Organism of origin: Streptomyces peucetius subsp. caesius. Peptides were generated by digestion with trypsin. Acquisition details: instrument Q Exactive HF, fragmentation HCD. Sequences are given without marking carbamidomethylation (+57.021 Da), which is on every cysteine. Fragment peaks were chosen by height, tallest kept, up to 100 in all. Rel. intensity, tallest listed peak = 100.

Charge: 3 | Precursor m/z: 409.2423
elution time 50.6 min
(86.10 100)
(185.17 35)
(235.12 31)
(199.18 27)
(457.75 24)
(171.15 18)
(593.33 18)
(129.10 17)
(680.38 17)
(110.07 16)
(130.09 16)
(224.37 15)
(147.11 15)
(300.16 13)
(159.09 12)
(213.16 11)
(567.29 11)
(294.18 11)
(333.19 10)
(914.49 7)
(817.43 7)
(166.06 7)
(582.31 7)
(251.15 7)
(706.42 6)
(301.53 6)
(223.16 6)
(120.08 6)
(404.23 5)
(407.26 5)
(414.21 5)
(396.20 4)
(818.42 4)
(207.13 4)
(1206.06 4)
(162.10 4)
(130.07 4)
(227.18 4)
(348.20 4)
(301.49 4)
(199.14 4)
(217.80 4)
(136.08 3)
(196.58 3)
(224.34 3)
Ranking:
  LVVPHLYAWK (confidence 0.99)
PTMs: none
Calculated mass: 1224.7019 Da
Mass error: +2.6 ppm
Intensity explained: 71%
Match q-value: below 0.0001
Protein: Sulfite oxidase-like oxidoreductase (OGH68_09255, A0ABY6I734)
Residues: 153-162
Residues the ladder does not order: L1-V2
Fragment assignments:
m/z 147.11: y1
m/z 333.19: y2
m/z 404.23: y3
m/z 567.29: y4
m/z 680.38: y5
m/z 817.43: y6
m/z 914.49: y7
m/z 457.75: y7^2
m/z 213.16: b2
m/z 129.10: y1-H2O
m/z 130.09: y1-NH3
m/z 185.17: a2
m/z 171.15: internal-VV-CO
m/z 199.14: internal-VV
m/z 207.13: internal-PH-CO
m/z 223.16: internal-HL-CO
m/z 235.12: internal-PH
m/z 251.15: internal-HL
m/z 414.21: internal-HLY
m/z 582.31: internal-PHLYA
m/z 86.10: L/I immonium
m/z 110.07: H immonium
m/z 136.08: Y immonium
m/z 159.09: W immonium